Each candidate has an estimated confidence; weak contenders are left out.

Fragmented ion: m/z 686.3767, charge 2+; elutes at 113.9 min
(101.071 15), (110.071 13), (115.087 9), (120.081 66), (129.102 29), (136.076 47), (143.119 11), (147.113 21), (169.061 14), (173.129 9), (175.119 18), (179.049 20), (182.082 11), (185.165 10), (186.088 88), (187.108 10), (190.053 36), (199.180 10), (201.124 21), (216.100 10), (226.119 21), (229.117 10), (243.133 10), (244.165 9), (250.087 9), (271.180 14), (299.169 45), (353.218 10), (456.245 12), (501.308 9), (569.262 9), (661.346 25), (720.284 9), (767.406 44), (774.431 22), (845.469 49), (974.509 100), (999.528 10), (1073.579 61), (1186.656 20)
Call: ANIVEALC[+57.0215]NVIR
Posterior probability: 0.99
Precursor mass error: +3.5 ppm; Backbone bonds with an ion: 7 of 11; Residues whose order the peaks leave open: A1-N2, C8-I11
Fragment annotation: 169.061 [b2-NH3] | 175.119 [y1] | 186.088 [b2] | 201.124 [int VE-CO] | 229.117 [int VE] | 271.180 [a3] | 299.169 [b3] | 456.245 [int NIVE] | 661.346 [y5] | 774.431 [y6] | 845.469 [y7] | 974.509 [y8] | 1073.579 [y9] | 1186.656 [y10]

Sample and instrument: Digestion enzyme: trypsin. The peptide ions were fragmented by HCD.